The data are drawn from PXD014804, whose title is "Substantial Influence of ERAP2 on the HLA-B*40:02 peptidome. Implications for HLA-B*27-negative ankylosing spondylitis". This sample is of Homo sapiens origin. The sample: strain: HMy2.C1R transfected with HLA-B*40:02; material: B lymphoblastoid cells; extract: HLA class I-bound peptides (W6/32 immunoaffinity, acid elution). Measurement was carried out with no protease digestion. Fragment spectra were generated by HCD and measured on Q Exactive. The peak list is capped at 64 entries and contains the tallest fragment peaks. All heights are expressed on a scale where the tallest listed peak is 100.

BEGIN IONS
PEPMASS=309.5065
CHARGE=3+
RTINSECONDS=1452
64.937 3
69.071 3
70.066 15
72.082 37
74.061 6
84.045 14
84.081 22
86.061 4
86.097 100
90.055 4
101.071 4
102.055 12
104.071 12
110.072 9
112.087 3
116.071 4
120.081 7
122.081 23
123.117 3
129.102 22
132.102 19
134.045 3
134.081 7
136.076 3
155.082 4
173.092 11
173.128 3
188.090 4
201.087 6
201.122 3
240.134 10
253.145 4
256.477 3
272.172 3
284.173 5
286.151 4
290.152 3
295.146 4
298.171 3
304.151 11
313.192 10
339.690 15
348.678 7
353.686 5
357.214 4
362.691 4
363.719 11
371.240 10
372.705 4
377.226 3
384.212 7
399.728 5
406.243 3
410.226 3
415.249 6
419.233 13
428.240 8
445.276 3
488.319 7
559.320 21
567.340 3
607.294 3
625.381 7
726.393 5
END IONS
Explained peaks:
132.10: y1
488.32: y4
625.38: y5
313.19: y5++
363.72: y6++
428.24: y7++
201.09: b2
348.68: b6++
419.23: y7-H2O++
173.09: a2
72.08: imm. V
74.06: imm. T
84.05: imm. E-H2O
86.10: imm. L/I
102.06: imm. E
110.07: imm. H
112.09: imm. R-NH3
Proposed sequence: AETHRTVL, almost certain, 99%
Modifications: none
Elemental formula: C39H67N13O13
Theoretical neutral mass: 925.4981 Da
Precursor error: -0.5 ppm
Cleavages seen: 6 of 7
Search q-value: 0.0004
Order not fixed by the main ion series: R5-T6